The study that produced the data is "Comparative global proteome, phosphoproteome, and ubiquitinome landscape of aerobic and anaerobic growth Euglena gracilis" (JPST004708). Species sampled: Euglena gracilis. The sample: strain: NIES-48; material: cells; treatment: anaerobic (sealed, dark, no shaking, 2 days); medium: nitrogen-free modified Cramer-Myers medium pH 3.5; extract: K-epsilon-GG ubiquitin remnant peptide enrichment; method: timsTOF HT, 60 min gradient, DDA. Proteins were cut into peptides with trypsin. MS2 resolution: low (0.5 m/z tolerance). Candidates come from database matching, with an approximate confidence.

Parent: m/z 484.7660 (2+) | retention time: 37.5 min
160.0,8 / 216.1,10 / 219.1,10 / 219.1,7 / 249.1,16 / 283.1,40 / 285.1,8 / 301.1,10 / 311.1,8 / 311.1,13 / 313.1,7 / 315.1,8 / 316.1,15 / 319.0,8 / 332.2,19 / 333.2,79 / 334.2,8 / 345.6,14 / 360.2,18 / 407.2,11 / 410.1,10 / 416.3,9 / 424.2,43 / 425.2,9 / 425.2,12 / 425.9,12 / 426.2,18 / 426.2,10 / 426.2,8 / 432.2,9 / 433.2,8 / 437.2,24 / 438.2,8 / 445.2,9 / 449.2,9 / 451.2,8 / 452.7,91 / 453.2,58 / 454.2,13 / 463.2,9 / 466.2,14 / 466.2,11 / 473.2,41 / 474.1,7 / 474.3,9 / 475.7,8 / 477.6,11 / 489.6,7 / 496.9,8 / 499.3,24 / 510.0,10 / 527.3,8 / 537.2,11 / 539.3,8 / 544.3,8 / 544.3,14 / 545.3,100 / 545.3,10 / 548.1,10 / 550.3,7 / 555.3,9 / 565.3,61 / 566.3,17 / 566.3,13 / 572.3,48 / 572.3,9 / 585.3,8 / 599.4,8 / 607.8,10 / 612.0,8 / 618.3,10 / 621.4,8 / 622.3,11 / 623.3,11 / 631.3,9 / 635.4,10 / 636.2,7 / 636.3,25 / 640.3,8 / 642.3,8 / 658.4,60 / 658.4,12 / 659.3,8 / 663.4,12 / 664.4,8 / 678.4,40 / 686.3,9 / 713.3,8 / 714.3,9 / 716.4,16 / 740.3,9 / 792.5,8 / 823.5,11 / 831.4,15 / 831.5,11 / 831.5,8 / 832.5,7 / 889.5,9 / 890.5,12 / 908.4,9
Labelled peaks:
m/z 283.1: a_2
m/z 311.1: b_2
m/z 315.1: y_2-H2O
m/z 316.1: y_2-NH3
m/z 333.2: y_2
m/z 424.2: b_3
m/z 425.2: b_3 iso1
m/z 432.2: y_3
m/z 475.7: p-H2O²⁺
m/z 527.3: y_4-H2O
m/z 537.2: b_4
m/z 545.3: y_4
m/z 618.3: b_5-H2O
m/z 636.3: b_5
m/z 658.4: y_5
First choice: M(+15.99)YILVWK, 0.90
Calculated monoisotopic mass: 967.5201 Da; Precursor mass error: -2.7 ppm; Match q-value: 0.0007